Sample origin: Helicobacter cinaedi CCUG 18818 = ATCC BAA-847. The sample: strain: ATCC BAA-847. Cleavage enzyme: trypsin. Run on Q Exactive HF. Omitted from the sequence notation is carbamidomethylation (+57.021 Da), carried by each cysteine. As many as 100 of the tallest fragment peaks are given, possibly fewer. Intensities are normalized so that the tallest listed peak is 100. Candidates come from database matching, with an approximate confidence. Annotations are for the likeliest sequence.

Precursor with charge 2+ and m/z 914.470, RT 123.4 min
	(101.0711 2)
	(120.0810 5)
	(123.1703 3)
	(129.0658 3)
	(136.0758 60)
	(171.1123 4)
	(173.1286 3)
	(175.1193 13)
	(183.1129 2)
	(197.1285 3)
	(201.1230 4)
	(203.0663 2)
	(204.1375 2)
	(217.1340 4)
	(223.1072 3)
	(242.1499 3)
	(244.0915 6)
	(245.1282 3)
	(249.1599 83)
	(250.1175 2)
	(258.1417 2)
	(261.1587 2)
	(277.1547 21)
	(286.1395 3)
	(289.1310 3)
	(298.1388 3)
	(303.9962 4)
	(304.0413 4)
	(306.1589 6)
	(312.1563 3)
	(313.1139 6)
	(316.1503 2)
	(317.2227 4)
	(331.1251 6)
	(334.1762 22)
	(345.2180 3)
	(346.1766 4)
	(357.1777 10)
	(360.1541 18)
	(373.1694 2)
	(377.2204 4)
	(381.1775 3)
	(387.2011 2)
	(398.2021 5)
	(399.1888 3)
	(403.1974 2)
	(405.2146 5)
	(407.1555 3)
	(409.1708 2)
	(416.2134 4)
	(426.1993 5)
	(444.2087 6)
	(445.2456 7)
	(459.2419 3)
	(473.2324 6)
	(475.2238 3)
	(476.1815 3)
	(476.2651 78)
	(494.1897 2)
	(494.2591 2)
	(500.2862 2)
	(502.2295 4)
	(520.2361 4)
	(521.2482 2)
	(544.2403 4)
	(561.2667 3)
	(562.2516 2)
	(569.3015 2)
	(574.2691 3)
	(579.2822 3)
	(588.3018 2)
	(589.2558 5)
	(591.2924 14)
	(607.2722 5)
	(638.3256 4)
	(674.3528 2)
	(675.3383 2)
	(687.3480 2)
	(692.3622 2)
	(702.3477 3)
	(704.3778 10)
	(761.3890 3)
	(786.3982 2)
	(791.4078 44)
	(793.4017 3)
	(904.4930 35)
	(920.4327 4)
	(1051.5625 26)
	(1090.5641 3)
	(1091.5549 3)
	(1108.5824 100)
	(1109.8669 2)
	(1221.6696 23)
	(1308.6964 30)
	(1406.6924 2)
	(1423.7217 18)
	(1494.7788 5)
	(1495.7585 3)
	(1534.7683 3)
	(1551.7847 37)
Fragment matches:
  1108.5824 y10
  249.1599 a2
  476.2651 y4
  136.0758 immonium Y
  791.4078 y7
  1551.7847 y15
  904.4930 y8
  1308.6964 y12
  1051.5625 y9
  1221.6696 y11
  334.1762 b3
  277.1547 b2
  1423.7217 y13
  591.2924 y5
  175.1193 y1
  357.1777 int IGAD
  704.3778 y6
  331.1251 int GADS
  244.0915 int GAD
  306.1589 y2
  589.2558 b6-H2O
  120.0810 immonium F
  607.2722 b6
  405.2146 b4
  201.1230 int SL
  520.2361 b5
  377.2204 a4
  171.1123 int IG
  502.2295 b5-H2O
  298.1388 int DSL-H2O
  129.0658 int GA
  574.2691 y5-NH3
  286.1395 int IDG
  242.1499 int IGA
  289.1310 y2-NH3
  1091.5549 y10-NH3
  1090.5641 y10-H2O
  702.3477 b7-H2O
  459.2419 y4-NH3
  173.1286 int SL-CO
  1534.7683 y15-NH3
  387.2011 b4-H2O
  316.1503 int DSL
  101.0711 int GA-CO
  373.1694 int DSLG
  183.1129 int SL-H2O
  261.1587 int FL
  203.0663 int DS
  1406.6924 y13-NH3
  687.3480 y6-NH3
Peptide matches:
#1 YIGADSLGFLSIDGLMR 0.99
Mods: none
Monoisotopic mass: 1826.9237 Da
Explained intensity: 81%
Bonds covered: 14 of 16
Protein's organism: Helicobacter cinaedi
Stretches of unproven order: Y1-I2, G14-L15